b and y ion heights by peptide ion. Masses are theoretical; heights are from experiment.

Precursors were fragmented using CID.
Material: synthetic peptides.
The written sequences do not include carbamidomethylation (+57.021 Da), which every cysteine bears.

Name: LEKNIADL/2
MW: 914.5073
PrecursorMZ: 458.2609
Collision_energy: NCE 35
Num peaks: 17
132.102 4 y1
243.134 40 b2
247.129 57 y2
299.682 3 b5++
318.166 11 y3
335.200 2 b6++
371.229 3 b3
392.714 100 b7++
401.719 10 y7++
431.250 4 y4
485.272 4 b4
545.293 6 y5
598.356 28 b5
669.393 78 b6
673.388 94 y6
784.420 52 b7
802.430 17 y7

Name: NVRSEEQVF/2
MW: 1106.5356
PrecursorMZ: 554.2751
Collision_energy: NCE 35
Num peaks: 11
166.086 3 y1
265.155 5 y2
370.220 2 b3
393.213 1 y3
422.201 9 b7++
471.736 100 b8++
586.294 2 b5
715.337 3 b6
843.396 15 b7
894.432 3 y7
942.464 12 b8

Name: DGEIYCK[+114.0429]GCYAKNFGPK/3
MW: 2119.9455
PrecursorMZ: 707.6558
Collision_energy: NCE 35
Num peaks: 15
302.098 9 b3
415.182 3 b4
462.751 1 y8++
542.766 1 y9++
562.298 2 y5
571.277 8 y10++
578.246 1 b5
690.393 2 y6
692.346 5 y11++
761.430 1 y7
772.361 18 y12++
853.893 100 y13++
910.435 18 y14++
910.890 20 b14++
974.956 2 y15++